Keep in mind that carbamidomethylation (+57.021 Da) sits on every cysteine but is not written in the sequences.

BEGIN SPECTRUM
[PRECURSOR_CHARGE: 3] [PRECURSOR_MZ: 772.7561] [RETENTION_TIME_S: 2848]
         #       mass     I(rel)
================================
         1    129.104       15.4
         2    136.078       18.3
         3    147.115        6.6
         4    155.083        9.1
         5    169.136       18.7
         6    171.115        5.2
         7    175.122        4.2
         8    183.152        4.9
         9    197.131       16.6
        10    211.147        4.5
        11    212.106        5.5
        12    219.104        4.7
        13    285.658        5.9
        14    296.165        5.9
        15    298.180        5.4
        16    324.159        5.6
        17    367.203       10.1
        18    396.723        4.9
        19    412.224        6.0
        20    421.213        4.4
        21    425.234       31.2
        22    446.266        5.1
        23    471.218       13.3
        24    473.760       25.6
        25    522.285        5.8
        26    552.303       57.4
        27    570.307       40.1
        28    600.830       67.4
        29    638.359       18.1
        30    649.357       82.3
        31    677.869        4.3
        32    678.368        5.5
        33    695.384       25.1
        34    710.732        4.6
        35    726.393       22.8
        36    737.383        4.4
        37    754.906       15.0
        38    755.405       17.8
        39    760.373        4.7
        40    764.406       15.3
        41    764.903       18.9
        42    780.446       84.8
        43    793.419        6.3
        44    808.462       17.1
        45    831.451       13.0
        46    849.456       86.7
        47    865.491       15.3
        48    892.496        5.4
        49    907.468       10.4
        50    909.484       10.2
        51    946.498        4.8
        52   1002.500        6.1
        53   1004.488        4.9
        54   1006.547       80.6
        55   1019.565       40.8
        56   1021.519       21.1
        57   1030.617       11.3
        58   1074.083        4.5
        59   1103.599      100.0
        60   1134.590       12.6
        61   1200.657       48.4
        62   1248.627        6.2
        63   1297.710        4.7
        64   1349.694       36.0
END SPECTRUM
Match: GLPPTASALGPGPPPPEPLPGSGPR, probability 0.99
PTMs: none | Chemical formula: C105H166N28O31 | Calculated monoisotopic mass: 2315.2274 Da | Precursor mass error: +8.2 ppm | Bonds covered: 13 of 24 | From protein: Vacuolar protein sorting-associated protein 72 homolog (VPS72, Q15906) | Protein positions: 331-355 | Taxon: Homo sapiens | Residues whose order the peaks leave open: G1-L2, P3-A8, P18-L19, P20-P24
Fragment annotation:
mz,ion
175.12,y1
570.31,y6
285.66,y6^2
780.45,y8
909.48,y9
1006.55,y10
1103.60,y11
552.30,y11^2
1200.66,y12
600.83,y12^2
1297.71,y13
649.36,y13^2
677.87,y14^2
726.39,y15^2
754.91,y16^2
171.12,b2
695.38,b8
808.46,b9
865.49,b10
1019.57,b12
155.08,internal GP
183.15,internal LP-28
211.15,internal LP
212.11,internal GPG
296.17,internal PPT
324.16,internal PPE
367.20,internal PPTA
421.21,internal PPPE
678.37,y14^2 iso1
755.41,y16^2 iso1

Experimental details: Organism(s): Homo sapiens. The fragmentation method was HCD.